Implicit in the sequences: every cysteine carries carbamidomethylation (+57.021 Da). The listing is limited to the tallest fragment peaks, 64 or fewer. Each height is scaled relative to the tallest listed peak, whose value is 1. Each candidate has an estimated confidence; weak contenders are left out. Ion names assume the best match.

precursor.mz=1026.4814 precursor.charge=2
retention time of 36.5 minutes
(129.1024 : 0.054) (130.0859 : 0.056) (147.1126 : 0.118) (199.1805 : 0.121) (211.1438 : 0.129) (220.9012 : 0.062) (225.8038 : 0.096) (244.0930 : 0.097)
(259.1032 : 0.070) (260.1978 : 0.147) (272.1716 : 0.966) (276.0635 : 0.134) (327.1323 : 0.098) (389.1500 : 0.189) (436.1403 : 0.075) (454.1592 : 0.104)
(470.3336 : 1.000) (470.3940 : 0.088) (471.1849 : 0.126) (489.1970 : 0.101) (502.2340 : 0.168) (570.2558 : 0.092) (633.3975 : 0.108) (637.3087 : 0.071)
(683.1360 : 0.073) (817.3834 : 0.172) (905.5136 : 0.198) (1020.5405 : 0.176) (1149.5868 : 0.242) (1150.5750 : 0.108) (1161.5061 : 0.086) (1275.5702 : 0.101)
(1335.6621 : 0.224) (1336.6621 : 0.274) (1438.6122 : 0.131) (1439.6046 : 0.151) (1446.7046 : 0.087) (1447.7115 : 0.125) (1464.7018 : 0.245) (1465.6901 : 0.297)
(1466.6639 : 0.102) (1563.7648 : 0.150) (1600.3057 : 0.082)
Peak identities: 129.1024 (y1-H2O) | 130.0859 (y1-NH3) | 147.1126 (y1) | 211.1438 (internal PL) | 244.0930 (internal NE) | 259.1032 (b3) | 260.1978 (y2) | 470.3336 (y4) | 471.1849 (b5-H2O) | 489.1970 (b5) | 570.2558 (b6-H2O) | 633.3975 (y5) | 905.5136 (y8) | 1020.5405 (y9) | 1149.5868 (y10) | 1335.6621 (y11) | 1336.6621 (y11 isotope) | 1446.7046 (y12-H2O) | 1447.7115 (y12-H2O isotope) | 1464.7018 (y12) | 1563.7648 (y13)
Peptide call: GSNETVEWEDGNTYPLLK
Probability: 99%
PTMs: none; Formula: C90H134N22O33; Precursor error: -0.1 ppm; Intensity explained: 52%; Measured neutral mass: 2050.948 Da

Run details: Digestion was done with trypsin. Data were collected with HCD fragmentation on Q Exactive HF.